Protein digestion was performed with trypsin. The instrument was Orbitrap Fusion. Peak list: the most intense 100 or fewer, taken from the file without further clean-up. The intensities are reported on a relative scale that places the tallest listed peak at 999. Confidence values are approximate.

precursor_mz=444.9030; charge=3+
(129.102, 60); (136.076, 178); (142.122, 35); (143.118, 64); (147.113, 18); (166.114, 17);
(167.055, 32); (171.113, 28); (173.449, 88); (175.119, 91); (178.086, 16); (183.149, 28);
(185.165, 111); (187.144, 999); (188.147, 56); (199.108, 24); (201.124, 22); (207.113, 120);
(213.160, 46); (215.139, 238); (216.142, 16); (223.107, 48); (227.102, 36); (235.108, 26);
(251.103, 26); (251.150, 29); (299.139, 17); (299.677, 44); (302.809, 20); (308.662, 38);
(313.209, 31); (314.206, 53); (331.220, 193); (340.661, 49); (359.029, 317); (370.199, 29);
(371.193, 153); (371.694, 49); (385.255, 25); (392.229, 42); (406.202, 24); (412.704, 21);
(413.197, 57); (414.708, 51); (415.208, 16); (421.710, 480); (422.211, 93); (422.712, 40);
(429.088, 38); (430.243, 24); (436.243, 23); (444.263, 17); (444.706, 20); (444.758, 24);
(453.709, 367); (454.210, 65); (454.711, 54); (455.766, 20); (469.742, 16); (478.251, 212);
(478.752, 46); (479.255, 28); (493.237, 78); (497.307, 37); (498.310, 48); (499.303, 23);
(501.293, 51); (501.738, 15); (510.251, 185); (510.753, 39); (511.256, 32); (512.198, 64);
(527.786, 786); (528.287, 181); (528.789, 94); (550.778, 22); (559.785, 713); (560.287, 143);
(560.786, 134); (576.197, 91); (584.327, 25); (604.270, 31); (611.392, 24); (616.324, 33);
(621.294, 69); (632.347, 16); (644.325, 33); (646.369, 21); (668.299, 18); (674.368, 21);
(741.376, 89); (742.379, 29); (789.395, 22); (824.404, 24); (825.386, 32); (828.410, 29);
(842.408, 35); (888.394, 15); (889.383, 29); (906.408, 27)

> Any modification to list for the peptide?
Modified: yes (oxidation on M8).

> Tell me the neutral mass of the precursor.
1331.687 Da. Working: subtract the proton mass 1.00728 from the m/z, then multiply by 3.

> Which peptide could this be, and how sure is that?
* TIVLPESM[Oxidation]DRR, 99%

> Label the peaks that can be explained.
{"166.114": "y2++", "175.119": "y1+", "187.144": "a2+", "188.147": "a2+ isotope", "215.139": "b2+", "216.142": "b2+ isotope", "308.662": "y5-CH4SO++", "313.209": "y2-H2O+", "314.206": "b3+", "331.220": "y2+", "340.661": "y5++", "421.710": "y7-CH4SO++", "422.211": "y7-CH4SO++ isotope", "422.712": "y7-CH4SO++ 2nd isotope", "453.709": "y7++", "454.210": "y7++ isotope", "454.711": "y7++ 2nd isotope", "478.251": "y8-CH4SO++", "478.752": "y8-CH4SO++ isotope", "479.255": "y8-CH4SO++ 2nd isotope", "501.738": "y8-NH3++", "510.251": "y8++", "510.753": "y8++ isotope", "511.256": "y8++ 2nd isotope", "527.786": "y9-CH4SO++", "528.287": "y9-CH4SO++ isotope", "528.789": "y9-CH4SO++ 2nd isotope", "550.778": "y9-H2O++", "559.785": "y9++", "560.287": "y9++ isotope", "560.786": "y9++ 2nd isotope", "576.197": "int PESM[Oxidation]D", "584.327": "y10-CH4SO++", "616.324": "y10++", "842.408": "y7-CH4SO+", "888.394": "y7-H2O+", "889.383": "y7-NH3+", "906.408": "y7+"}

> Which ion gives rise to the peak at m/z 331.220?
m/z 331.220 represents y2+, namely the last 2 residues (RR), charge 1+.

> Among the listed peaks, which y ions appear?
y1, y2, y5, y7, y8, y9 and y10.